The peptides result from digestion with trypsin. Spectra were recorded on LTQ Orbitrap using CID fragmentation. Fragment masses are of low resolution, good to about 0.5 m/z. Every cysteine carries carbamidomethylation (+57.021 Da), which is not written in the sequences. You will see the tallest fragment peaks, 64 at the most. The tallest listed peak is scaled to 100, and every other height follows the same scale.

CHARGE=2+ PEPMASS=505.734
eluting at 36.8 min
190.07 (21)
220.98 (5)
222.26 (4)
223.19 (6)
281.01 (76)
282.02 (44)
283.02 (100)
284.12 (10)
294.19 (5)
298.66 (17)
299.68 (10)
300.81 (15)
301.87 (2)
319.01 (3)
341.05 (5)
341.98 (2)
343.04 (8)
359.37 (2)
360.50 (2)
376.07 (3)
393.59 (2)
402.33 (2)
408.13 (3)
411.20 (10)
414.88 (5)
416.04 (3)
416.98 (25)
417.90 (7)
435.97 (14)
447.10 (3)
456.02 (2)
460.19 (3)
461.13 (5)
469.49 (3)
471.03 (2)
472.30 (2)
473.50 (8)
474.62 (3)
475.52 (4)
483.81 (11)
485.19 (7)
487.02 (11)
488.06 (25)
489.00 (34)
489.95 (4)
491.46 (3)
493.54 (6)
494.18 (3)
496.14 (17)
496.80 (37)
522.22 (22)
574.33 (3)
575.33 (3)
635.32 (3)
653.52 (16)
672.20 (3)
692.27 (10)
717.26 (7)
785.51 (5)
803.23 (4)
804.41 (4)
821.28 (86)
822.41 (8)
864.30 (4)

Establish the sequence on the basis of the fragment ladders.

The precursor at m/z 505.734, charge 2+, has a neutral mass of 1009.453 Da.

y-ion series, C-terminus onward, starting at 19.018 (water plus a proton):
y2 294.19: +275.17 = a gap consistent with C(+57.02) + D, or F + K/Q, or K/Q + M(+15.99)
y3 408.13: +113.94 = N
y4 522.22: +114.09 = N
y5 635.32: +113.10 = L/I
y6 692.27: +56.95 = G
y7 821.28: +129.01 = E
The whole peptide (MH+) lies 189.18 above the last y ion, matching an unread stretch

For the b series, read from the N-terminus and start from a proton (1.007):
b(n) 190.07: +189.06 = an unread stretch
b(n) 319.01: +128.94 = E
b(n) 376.07: +57.06 = G
b(n) 489.00: +112.93 = L/I
b(n) 717.26: +228.26 = a gap consistent with D + L/I, or E + V, or M + P, or N + N
b(n) 864.30: +147.04 = F
From: last b ion; to: whole peptide (MH+ - H2O); difference: 128.15 = K/Q

That gives [gap 189.06]EGLNNF(K/Q); these steps do not settle the rest. Any L could be I.

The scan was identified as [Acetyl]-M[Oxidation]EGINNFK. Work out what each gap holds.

- [Acetyl]-M[Oxidation]: calculated 189.046, observed 189.06
Its calculated mass is 1009.454 Da, and the precursor gives 1009.453.

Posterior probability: 0.99
Matched peaks: 821.28: y7, 496.80: parent-H2O++, 489.00: b4, 522.22: y4, 190.07: b1, 692.27: y6, 411.20: y7++, 822.41: y7 M+1, 717.26: b6, 294.19: y2, 864.30: b7, 489.95: b4 M+1, 376.07: b3, 408.13: y3, 635.32: y5, 319.01: b2, 471.03: b4-H2O